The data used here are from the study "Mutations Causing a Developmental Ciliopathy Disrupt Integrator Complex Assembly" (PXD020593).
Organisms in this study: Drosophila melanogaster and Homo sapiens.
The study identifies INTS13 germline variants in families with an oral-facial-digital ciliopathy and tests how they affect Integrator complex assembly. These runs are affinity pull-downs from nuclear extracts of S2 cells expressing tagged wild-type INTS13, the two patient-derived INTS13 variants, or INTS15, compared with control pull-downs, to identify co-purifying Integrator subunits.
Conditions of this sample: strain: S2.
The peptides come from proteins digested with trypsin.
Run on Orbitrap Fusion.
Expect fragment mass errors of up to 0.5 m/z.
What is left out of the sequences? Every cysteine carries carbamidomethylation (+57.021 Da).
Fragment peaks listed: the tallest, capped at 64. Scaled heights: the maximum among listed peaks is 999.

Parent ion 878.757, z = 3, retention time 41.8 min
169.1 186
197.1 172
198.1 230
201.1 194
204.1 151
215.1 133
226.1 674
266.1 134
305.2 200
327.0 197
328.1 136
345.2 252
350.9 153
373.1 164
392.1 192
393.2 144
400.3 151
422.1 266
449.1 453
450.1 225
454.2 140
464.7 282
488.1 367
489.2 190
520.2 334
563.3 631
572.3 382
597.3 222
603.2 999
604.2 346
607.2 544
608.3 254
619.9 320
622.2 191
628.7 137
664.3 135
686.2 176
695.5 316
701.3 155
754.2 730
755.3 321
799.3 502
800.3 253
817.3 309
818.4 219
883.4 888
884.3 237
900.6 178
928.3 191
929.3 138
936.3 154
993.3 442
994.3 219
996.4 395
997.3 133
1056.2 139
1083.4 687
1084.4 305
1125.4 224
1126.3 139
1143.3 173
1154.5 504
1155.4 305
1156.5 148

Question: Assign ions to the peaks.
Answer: y2 at 204.1 | y3 at 305.2 | y4 at 392.1 | a4 at 422.1 | y5 at 449.1 | y6 at 520.2 | b5 at 597.3 | y7 at 607.2 | y7 13C at 608.3 | y8 at 754.2 | y8 13C at 755.3 | y9 at 883.4 | y9 13C at 884.3 | y10 at 996.4 | y10 13C at 997.3 | y11 at 1083.4 | y11 13C at 1084.4 | y12 at 1154.5 | y12 13C at 1155.4

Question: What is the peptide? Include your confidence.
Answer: (-17.03)-QIPQFDDPVEQSLASLEFSAGSTGK (prob. 99%)

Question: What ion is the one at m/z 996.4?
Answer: m/z: 996.4 | Ion: y10 | Description: the last 10 residues (LEFSAGSTGK), charge 1+

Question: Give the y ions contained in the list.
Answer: y2, y3, y4, y5, y6, y7, y8, y9, y10, y11 and y12.